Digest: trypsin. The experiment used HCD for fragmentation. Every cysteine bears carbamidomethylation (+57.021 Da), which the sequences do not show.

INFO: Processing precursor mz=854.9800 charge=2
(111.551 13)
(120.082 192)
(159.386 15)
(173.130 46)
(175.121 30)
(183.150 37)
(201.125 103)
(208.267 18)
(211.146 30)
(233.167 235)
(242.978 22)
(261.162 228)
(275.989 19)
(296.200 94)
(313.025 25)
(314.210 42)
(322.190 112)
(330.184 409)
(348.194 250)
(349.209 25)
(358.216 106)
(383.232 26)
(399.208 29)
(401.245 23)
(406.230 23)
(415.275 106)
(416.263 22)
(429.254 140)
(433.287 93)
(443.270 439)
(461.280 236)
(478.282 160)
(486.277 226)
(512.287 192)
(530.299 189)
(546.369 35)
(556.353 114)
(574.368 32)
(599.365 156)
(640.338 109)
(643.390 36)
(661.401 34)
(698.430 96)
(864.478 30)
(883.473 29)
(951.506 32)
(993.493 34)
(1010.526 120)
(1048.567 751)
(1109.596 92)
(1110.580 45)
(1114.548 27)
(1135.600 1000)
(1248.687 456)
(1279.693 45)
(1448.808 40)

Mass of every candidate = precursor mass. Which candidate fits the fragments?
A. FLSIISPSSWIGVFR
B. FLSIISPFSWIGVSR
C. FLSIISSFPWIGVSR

FLSIISPSSWIGVFR (A). The matched b and y ions number 14 for A, 11 for B and 10 for C.

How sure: 0.99
Identified fragments: 120.082 is imm(F), 173.130 is int. LS-CO, 175.121 is y1, 201.125 is int. LS, 233.167 is a2, 261.162 is b2, 296.200 is int. LSI-H2O, 314.210 is int. LSI, 322.190 is y2, 330.184 is b3-H2O, 348.194 is b3, 401.245 is int. SIIS, 433.287 is a4, 443.270 is b4-H2O, 461.280 is b4, 478.282 is y4, 546.369 is a5, 556.353 is b5-H2O, 574.368 is b5, 643.390 is b6-H2O, 661.401 is b6, 864.478 is y7, 951.506 is y8, 1048.567 is y9, 1135.600 is y10, 1248.687 is y11, 1448.808 is y13